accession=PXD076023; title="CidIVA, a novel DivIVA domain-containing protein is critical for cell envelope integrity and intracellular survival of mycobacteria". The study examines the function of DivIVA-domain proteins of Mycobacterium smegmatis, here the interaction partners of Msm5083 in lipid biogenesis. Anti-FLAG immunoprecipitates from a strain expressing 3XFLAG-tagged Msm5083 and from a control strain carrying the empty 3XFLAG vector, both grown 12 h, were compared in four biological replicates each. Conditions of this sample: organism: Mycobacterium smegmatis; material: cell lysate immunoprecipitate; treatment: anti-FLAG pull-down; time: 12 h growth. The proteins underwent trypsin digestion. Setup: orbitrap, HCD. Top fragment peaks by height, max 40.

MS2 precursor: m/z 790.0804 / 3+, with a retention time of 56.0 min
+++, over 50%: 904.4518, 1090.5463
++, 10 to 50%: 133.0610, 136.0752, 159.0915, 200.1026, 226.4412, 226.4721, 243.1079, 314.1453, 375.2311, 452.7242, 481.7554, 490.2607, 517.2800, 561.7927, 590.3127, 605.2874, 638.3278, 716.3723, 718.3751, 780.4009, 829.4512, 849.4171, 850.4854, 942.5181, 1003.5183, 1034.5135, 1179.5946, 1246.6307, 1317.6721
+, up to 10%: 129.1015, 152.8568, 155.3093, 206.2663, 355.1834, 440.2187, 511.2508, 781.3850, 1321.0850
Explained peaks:
* 375.2311 = y_3 +LSR
* 490.2607 = y_4 +D
* 605.2874 = y_5 +D
* 718.3751 = y_6 +L
* 904.4518 = y_7 +W
* 452.7242 = y_7++
* 1003.5183 = y_8 +V
* 1090.5463 = y_9 +S
* 1246.6307 = y_11 +GV
* 1317.6721 = y_12 +A
* 200.1026 = b_2 +AQ
* 314.1453 = b_3 +N
* 638.3278 = b_6 +PNL
* 780.4009 = b_8 +AA
* 1179.5946 = b_13
* 1034.5135 = b_11-NH3
* 243.1079 = int QN
* 159.0915 = imm(W)
Interpretation: AQNPNLAALSAAGVSVWLDDLSR 99%
Mods: none | Elemental formula: C103H166N30O34 | Calculated mass: 2367.2183 Da | Explained intensity: 63% | Cleavages seen: 14 of 22 | Precursor neutral mass: 2367.219 Da | Residues whose order the peaks leave open: A1-Q2, P4-L6, L9-A11, L21-R23